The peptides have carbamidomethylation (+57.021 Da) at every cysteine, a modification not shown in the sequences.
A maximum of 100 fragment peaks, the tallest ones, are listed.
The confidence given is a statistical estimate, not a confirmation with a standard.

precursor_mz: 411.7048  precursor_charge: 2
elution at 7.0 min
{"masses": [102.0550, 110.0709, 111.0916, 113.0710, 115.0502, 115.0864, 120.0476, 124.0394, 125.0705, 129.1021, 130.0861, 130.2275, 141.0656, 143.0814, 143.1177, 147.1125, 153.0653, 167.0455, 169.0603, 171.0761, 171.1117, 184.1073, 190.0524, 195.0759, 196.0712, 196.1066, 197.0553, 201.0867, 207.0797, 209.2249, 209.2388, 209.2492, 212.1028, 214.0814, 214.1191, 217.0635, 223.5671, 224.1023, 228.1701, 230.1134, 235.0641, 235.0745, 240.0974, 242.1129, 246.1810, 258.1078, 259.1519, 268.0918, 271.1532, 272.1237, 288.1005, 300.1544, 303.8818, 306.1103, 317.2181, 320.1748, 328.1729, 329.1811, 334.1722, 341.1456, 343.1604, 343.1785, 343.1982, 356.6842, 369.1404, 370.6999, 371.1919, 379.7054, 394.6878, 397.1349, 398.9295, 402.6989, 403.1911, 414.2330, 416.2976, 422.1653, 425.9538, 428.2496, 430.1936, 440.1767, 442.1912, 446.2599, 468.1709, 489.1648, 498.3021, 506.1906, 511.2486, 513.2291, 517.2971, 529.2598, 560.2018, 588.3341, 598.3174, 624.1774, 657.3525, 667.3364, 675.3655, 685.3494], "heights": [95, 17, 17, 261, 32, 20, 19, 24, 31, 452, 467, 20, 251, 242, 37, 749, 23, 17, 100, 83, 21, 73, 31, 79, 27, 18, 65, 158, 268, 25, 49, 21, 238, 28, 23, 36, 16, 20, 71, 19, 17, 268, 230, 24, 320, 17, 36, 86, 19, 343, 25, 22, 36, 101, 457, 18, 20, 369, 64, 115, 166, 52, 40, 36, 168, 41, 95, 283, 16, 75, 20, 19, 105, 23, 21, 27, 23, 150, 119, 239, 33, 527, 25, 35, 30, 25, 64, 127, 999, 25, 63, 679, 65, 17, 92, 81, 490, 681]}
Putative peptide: M[+15.9949]SAAEAVK
How sure: high, 99%
Other candidates: none in contention
Formula: C33H59N9O13S; Calculated mass: 821.3953 Da; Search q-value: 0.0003
Ion assignments:
102.06,imm(E)
115.09,AA-CO internal
120.05,a(1)+
129.10,y(1)-H2O+
130.09,y(1)-NH3+
143.08,AA internal
143.12,AV-CO internal
147.11,y(1)+
171.08,b(2)-CH4SO+
171.11,AV internal
201.09,AE internal
207.08,a(2)+
212.10,SAA-H2O internal
217.06,b(2)-H2O+
228.17,y(2)-H2O+
230.11,SAA internal
235.07,b(2)+
242.11,b(3)-CH4SO+
246.18,y(2)+
259.15,y(5)++
272.12,AAE internal
288.10,b(3)-H2O+
300.15,EAV internal
306.11,b(3)+
317.22,y(3)+
329.18,y(7)-H2O++
343.16,AAEA internal
371.19,AEAV internal
379.71,precursor-CH4SO++
402.70,precursor-H2O++
403.19,precursor-NH3++
428.25,y(4)-H2O+
442.19,b(5)-CH4SO+
446.26,y(4)+
506.19,b(5)+
513.23,b(6)-CH4SO+
517.30,y(5)+
588.33,y(6)+
657.35,y(7)-H2O+
675.37,y(7)+

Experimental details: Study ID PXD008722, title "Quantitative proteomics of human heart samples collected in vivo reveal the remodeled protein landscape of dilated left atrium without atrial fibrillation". Sample: Homo sapiens. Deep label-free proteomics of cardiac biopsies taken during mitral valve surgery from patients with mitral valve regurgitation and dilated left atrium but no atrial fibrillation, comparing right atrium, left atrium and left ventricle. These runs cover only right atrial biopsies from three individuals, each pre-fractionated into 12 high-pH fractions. Conditions of this sample: material: right atrium biopsy; clinical group: mitral valve regurgitation; fraction: 12. Peptides were generated by digestion with trypsin. Instrument: Q Exactive; fragmentation: HCD.